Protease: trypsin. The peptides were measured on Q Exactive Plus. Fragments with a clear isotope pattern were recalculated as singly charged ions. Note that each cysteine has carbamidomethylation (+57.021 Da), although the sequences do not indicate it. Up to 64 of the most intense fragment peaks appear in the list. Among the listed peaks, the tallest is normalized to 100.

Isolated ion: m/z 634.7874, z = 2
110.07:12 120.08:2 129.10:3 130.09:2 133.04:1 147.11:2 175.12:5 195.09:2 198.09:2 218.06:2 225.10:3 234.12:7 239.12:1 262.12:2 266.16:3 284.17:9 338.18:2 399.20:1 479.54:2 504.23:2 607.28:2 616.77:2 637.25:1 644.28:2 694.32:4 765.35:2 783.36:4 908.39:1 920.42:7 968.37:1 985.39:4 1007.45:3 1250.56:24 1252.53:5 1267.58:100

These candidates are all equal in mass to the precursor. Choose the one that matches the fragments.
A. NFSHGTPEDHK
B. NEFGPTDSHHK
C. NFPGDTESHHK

A - NFSHGTPEDHK. The b and y ions that match come to 10 for A, 3 for B and 6 for C.

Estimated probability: 99%
Ion assignments: 110.07 = H immonium, 120.08 = F immonium, 129.10 = y1-H2O, 130.09 = y1-NH3, 147.11 = y1, 234.12 = a2, 262.12 = b2, 266.16 = y2-H2O, 284.17 = y2, 399.20 = y3, 504.23 = y9++, 607.28 = y5-H2O, 644.28 = b6, 765.35 = y7-H2O, 783.36 = y7, 920.42 = y8, 968.37 = b9-NH3, 985.39 = b9, 1007.45 = y9